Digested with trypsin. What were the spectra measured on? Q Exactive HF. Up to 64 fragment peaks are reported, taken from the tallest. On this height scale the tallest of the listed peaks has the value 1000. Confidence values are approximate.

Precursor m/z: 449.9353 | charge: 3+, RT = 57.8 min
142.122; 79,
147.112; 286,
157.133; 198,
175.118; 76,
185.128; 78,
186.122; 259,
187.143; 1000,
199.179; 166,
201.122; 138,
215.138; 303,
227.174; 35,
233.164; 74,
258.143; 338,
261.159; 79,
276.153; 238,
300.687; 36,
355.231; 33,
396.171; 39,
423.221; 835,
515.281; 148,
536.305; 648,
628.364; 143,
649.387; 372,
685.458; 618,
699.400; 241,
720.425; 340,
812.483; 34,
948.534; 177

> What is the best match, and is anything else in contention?
LTGKN(+0.98)IALIFEK (98%)

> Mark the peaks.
[(187.14, "a2"), (423.22, "y3"), (536.31, "y4"), (649.39, "y5"), (720.43, "y6"), (258.14, "b5^2"), (215.14, "b2"), (147.11, "y1"), (186.12, "int(GK)"), (699.40, "b7"), (276.15, "y2"), (157.13, "int(IA-28)"), (948.53, "y8"), (199.18, "int(LI-28)"), (515.28, "b5"), (628.36, "b6"), (261.16, "int(IF)"), (185.13, "int(IA)"), (233.16, "int(IF-28)"), (227.17, "int(LI)"), (812.48, "b8")]

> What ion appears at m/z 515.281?
m/z 515.281, ion b5, the first 5 residues (LTGKN), charge 1+.

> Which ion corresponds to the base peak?
The peak at m/z 187.143 comes from a2, that is, the first 2 residues (LT), charge 1+, minus CO.